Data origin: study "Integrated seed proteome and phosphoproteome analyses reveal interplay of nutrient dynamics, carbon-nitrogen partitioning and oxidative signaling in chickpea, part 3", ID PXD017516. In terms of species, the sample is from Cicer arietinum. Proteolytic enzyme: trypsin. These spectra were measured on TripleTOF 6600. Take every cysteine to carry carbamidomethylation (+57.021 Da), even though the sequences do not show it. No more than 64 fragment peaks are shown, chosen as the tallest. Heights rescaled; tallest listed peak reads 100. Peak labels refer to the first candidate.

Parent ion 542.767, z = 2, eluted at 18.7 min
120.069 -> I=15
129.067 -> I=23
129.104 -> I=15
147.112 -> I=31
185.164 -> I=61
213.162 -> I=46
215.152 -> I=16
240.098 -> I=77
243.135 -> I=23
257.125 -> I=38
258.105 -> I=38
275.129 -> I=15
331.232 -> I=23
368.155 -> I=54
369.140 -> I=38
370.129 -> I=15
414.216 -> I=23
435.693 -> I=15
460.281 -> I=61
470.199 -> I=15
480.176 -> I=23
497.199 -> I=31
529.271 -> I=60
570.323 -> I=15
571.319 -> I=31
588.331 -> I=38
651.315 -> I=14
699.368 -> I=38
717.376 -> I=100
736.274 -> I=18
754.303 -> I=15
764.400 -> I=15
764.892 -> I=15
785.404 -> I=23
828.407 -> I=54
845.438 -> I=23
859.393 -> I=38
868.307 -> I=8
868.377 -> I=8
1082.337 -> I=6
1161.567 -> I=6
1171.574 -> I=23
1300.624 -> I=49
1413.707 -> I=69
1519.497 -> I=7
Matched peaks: y6 = 717.376 | b2 = 240.098 | y4 = 460.281 | b3 = 368.155 | y7-NH3 = 828.407 | int QQ = 257.125 | y5 = 588.331 | y6-H2O = 699.368 | y5-NH3 = 571.319 | y1 = 147.112 | b4 = 497.199 | y7 = 845.438 | int EL = 243.135 | y3 = 331.232 | y7-H2O²⁺ = 414.216 | b4-NH3 = 480.176 | y5-H2O = 570.323 | b6 = 754.303
Sequence: [Gln->pyro-Glu]-QQQEQELAK (prob. 99%)
Elemental formula: C45H73N13O18
Matched intensity: 51%
Cleavages seen: 6 of 8
Observed mass: 1083.519 Da